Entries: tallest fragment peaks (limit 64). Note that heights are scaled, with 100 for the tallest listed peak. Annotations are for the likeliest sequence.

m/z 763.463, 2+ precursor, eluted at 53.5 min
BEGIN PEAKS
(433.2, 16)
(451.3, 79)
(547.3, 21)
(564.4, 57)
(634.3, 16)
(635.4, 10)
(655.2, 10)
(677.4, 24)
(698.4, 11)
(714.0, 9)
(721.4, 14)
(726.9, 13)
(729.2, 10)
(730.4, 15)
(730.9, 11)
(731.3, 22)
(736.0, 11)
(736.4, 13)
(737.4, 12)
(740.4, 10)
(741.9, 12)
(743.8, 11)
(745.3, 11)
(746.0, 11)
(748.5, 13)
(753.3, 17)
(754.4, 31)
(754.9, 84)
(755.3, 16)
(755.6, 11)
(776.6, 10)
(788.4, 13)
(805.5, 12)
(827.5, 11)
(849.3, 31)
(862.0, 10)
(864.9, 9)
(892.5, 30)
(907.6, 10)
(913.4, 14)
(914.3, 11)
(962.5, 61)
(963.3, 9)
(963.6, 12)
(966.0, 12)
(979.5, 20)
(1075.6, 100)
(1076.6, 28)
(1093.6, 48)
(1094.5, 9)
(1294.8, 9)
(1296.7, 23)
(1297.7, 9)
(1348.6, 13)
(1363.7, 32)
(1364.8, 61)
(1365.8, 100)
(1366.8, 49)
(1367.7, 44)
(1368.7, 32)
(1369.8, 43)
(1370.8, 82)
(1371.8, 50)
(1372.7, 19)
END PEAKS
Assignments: 433.2: b1 | 451.3: y1 | 564.4: y2 | 634.3: b3 | 677.4: y3 | 721.4: b4 | 754.9: precursor-18^2 | 805.5: y4 | 849.3: b5 | 892.5: y5 | 962.5: b6 | 963.3: b6+i | 979.5: y6 | 1075.6: b7 | 1093.6: y7 | 1094.5: y7+i
Assignment: [+304.2071]-QNSSQLLK[+304.2071] (99%)
Formula: C54[13C]14H118N14[15N]4O20 | Share of listed intensity explained: 38% | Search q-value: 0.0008 | Observed mass: 1524.911 Da | Cleavage: one end was not made by the enzyme | Residues whose order the peaks leave open: none

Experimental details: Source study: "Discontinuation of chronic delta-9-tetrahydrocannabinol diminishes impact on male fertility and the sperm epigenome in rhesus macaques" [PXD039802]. The sample was sourced from Macaca mulatta. Sample conditions: run type: fraction series; material: seminal fluid; mixed conditions: pre-THC, moderate THC, heavy THC and post-discontinuation samples plus pooled reference. The digest was prepared with trypsin. Instrument: Orbitrap Fusion. Low-resolution MS/MS; allow 0.5 m/z on fragment masses.